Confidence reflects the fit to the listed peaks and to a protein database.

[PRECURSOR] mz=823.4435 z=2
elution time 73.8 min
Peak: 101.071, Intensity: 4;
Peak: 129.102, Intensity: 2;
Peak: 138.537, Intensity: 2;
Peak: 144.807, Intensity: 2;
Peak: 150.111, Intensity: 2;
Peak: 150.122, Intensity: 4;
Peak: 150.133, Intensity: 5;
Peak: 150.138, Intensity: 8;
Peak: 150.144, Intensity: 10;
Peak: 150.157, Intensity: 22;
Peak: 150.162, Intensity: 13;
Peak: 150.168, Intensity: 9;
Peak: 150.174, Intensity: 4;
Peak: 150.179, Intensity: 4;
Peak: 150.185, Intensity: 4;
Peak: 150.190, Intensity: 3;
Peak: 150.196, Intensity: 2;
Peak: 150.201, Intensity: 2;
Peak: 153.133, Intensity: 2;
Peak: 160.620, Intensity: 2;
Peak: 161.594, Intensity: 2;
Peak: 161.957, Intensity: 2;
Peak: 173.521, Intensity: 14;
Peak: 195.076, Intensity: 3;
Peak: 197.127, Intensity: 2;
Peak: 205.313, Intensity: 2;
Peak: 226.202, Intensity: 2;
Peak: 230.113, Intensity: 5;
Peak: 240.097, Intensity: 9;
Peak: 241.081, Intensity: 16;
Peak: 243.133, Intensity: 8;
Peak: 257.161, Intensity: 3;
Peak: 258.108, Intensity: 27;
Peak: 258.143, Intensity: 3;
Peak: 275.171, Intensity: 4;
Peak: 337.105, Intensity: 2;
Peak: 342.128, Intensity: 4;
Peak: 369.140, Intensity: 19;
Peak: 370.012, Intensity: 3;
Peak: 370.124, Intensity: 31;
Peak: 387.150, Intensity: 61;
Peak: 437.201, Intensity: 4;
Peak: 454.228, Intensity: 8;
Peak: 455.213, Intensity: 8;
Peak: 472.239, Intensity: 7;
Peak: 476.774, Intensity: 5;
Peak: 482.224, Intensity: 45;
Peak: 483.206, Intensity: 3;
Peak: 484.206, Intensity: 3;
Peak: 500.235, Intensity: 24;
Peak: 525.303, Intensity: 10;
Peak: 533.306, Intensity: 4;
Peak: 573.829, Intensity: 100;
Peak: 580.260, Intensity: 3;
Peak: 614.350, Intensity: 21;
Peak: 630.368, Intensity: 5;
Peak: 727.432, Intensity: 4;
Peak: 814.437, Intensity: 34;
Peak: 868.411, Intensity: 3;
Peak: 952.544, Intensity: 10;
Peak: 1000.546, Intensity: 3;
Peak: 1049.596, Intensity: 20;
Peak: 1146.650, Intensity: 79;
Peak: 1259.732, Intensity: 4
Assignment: QEELPPPQLPLEQK
Probability correct: 99%
Mods: none
Chemical formula: C74H120N18O24
Bonds covered: 8 of 13
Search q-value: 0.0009
Taxon: Equus caballus
Precursor neutral mass: 1644.872 Da
Peptide ends: one end was not made by the enzyme
Residues whose order the peaks leave open: Q1-E2, P7-Q8, P10-E12, Q13-K14
Peak annotations:
101.071 a1
129.102 y1-18
230.113 a2
240.097 b2-18
241.081 b2-17
243.133 internal-EL
257.161 y2-18
258.108 b2
258.143 y2-17
275.171 y2
369.140 b3-18
370.124 b3-17
387.150 b3
472.239 a4
476.774 y8^2+
482.224 b4-18
483.206 b4-17
500.235 b4
525.303 y9^2+
533.306 internal-PPPQL
573.829 y10^2+
580.260 b5-17
614.350 y5
630.368 y11^2+
727.432 y6
814.437 prec-18^2+
952.544 y8
1049.596 y9
1146.650 y10
1259.732 y11

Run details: Organism of origin: Equus caballus. Recorded for this sample: material: pregnant mare serum gonadotropin product; product: company C. Digested with trypsin. The measurements were made on Q Exactive.